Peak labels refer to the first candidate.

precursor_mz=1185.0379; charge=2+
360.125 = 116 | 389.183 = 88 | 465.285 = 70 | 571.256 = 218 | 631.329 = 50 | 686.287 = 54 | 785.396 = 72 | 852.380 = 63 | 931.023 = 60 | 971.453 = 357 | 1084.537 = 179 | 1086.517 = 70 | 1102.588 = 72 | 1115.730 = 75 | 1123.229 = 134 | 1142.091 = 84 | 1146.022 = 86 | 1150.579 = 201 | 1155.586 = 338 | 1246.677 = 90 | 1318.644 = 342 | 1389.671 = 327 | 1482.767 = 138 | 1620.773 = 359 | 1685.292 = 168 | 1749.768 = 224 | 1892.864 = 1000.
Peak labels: 571.256 [y4] | 785.396 [y6] | 971.453 [y8] | 1084.537 [y9] | 1155.586 [y10] | 1318.644 [y11] | 1389.671 [y12] | 1892.864 [y17] | 360.125 [b3-H2O]
Ranked matches:
#1 M[Oxidation]ETVGSETEAYAIADTISYC[Propionamide]K	0.40
Neutral mass: 2368.061 Da

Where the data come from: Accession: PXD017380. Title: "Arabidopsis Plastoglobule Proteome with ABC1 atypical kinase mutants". The biological source of the sample is Arabidopsis thaliana. Recorded for this sample: strain: Col-0; time: 2.5 weeks growth; medium: soil, 16 hour photoperiod. Proteolysis: trypsin. What were the spectra measured on? Q Exactive.